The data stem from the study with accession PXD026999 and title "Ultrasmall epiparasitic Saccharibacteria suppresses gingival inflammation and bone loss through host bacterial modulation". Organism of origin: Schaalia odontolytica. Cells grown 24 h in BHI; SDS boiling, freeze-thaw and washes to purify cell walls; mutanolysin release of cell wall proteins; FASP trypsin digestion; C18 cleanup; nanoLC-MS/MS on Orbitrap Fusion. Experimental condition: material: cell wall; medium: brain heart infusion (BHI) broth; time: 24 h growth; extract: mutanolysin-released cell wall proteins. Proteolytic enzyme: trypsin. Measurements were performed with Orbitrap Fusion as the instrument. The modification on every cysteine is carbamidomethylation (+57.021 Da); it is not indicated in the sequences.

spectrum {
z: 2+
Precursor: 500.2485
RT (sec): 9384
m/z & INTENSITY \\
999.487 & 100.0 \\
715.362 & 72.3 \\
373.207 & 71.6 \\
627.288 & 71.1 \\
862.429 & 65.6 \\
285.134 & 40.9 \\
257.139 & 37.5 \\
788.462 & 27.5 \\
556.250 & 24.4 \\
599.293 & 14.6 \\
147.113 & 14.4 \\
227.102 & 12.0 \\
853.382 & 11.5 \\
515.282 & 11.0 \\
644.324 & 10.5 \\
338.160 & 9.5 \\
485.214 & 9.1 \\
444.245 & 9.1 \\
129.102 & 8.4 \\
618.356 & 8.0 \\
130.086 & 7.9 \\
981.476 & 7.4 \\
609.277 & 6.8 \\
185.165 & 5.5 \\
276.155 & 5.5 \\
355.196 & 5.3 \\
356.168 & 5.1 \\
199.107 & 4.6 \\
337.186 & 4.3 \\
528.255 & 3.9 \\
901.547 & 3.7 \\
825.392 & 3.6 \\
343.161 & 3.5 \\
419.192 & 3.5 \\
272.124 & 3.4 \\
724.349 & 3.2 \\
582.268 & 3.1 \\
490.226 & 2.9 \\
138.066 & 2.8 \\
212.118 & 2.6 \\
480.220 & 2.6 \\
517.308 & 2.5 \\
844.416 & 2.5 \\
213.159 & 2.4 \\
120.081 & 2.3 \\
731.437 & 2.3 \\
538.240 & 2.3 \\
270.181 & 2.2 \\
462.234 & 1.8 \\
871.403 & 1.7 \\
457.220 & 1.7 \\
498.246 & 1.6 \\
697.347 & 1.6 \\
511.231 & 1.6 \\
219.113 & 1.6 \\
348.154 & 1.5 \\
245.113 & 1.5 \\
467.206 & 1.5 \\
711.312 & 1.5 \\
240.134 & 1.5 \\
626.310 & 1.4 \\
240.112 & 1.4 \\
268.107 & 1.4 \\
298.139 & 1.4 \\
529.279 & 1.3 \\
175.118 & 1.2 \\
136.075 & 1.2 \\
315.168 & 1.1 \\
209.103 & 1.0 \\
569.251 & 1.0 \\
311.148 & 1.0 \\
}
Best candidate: HFAEAAPEK (confidence 99%)
Modifications: none
Molecular formula: C45H66N12O14
Calculated monoisotopic mass: 998.4821 Da
Precursor error: +0.3 ppm
Share of listed intensity explained: 87%
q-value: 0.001
Protein match: Glucose-6-phosphate isomerase (pgi, A0A857A934)
Residues whose order the peaks leave open: none
Explained peaks:
| m/z | ion |
|---|---|
| 999.487 | prec |
| 715.362 | y7 |
| 373.207 | y3 |
| 627.288 | b6 |
| 862.429 | y8 |
| 285.134 | b2 |
| 257.139 | a2 |
| 556.250 | b5 |
| 599.293 | a6 |
| 147.113 | y1 |
| 227.102 | internal PE |
| 853.382 | b8 |
| 515.282 | y5 |
| 644.324 | y6 |
| 338.160 | b3-18 |
| 485.214 | b4 |
| 444.245 | y4 |
| 129.102 | y1-18 |
| 130.086 | y1-17 |
| 609.277 | b6-18 |
| 276.155 | y2 |
| 355.196 | y3-18 |
| 356.168 | b3 |
| 199.107 | internal PE-28 |
| 528.255 | a5 |
| 825.392 | a8 |
| 343.161 | internal AEAA |
| 419.192 | internal FAEA |
| 272.124 | internal AEA |
| 844.416 | y8-18 |
| 120.081 | F immonium |
| 538.240 | b5-18 |
| 457.220 | a4 |
| 697.347 | y7-18 |
| 219.113 | internal FA |
| 348.154 | internal FAE |
| 467.206 | b4-18 |
| 240.134 | internal AAP |
| 626.310 | y6-18 |
| 298.139 | internal APE |